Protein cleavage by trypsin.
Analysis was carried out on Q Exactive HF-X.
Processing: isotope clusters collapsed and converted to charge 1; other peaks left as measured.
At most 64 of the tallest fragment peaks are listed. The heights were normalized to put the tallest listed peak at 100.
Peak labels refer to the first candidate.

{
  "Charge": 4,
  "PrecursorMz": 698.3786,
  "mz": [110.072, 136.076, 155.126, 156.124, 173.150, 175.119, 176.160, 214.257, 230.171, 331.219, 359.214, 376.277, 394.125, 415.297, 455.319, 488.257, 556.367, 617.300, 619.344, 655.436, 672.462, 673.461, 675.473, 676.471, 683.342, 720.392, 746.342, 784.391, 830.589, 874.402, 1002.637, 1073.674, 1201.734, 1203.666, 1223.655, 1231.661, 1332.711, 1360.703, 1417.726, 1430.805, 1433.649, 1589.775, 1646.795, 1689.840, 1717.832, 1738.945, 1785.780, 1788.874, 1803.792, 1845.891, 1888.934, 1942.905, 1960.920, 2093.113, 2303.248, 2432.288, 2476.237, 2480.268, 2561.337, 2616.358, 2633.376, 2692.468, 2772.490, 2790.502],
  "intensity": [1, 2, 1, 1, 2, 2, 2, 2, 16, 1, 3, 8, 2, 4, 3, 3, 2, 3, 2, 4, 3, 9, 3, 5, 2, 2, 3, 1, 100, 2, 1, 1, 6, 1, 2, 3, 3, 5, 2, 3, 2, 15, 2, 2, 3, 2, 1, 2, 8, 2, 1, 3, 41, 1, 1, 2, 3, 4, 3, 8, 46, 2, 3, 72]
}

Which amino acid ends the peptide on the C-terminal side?
K = lysine.

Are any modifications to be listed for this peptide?
Yes. The peptide carries the following: a TMT 6/10/11-plex tag on the N-terminus, a TMT 6/10/11-plex tag on K6, a TMT 6/10/11-plex tag on K17 and a TMT 6/10/11-plex tag on K18.

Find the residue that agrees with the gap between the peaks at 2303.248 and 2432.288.
The match is glutamate (E): gap 129.040, residue mass 129.043.

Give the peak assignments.
y(1)	376.277
y(3)	830.589
y(5)	1002.637
y(6)	1073.674
y(8)	1201.734
y(11)	1430.805
y(16)	2303.248
y(17)	2432.288
b(1)	359.214
b(2)	488.257
b(3)	617.300
b(4)	746.342
b(5)	874.402
b(6)	1231.661
b(7)	1360.703
b(8)	1417.726
b(10)	1589.775
b(11)	1646.795
b(12)	1717.832
b(13)	1788.874
b(14)	1845.891
b(15)	1960.920
b(15)-H2O	1942.905
a(1)	331.219
a(6)	1203.666
a(7)	1332.711
a(12)	1689.840
precursor	2790.502
internal PK(tmt)	455.319
whole tag	230.171

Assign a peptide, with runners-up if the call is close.
(tmt)-EEEEQK(tmt)EGGDGAAGDPK(tmt)K(tmt)
ID confidence: confident

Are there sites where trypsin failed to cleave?
2 skipped, after K6 and K17.

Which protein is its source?
28 kDa heat- and acid-stable phosphoprotein (PDAP1, Q13442), residues 36 to 53.

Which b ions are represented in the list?
b1, b2, b3, b4, b5, b6, b7, b8, b10, b11, b12, b13, b14 and b15.